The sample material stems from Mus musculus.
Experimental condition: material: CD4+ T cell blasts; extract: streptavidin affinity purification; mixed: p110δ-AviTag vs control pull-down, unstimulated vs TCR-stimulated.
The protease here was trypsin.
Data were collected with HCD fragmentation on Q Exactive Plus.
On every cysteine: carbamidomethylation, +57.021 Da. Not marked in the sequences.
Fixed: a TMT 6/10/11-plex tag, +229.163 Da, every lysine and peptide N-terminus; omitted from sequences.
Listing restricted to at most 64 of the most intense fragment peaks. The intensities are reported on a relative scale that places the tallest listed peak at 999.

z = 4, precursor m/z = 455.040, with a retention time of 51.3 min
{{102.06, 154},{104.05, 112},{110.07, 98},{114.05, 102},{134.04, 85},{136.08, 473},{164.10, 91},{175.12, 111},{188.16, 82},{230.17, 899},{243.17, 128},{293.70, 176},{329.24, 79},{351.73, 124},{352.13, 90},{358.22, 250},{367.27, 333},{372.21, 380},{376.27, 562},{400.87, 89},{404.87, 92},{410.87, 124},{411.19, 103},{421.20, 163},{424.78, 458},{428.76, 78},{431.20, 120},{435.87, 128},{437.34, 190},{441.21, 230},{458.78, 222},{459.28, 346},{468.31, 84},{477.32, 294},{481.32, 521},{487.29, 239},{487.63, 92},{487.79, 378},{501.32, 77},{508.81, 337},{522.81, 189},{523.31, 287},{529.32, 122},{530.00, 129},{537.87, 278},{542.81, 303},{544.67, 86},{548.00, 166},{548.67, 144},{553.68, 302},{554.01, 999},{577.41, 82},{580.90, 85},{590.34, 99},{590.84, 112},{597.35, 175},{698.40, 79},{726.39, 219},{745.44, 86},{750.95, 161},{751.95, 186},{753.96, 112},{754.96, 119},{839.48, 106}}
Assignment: VREELIDKK
Est. probability: 99%
Theoretical neutral mass: 1816.1391 Da
Taxon: Mus musculus
Order taken from the database: none
Fragment ions: 376.27 (y(1)); 367.27 (y(2)++); 424.78 (y(3)++); 481.32 (y(4)++); 537.87 (y(5)++); 329.24 (b(1)); 243.17 (b(2)++); 372.21 (b(4)++); 428.76 (b(5)++); 542.81 (b(7)++); 468.31 (b(2)-NH3); 597.35 (b(3)-NH3); 726.39 (b(4)-NH3); 839.48 (b(5)-NH3); 102.06 (imm. E); 230.17 (tag ion)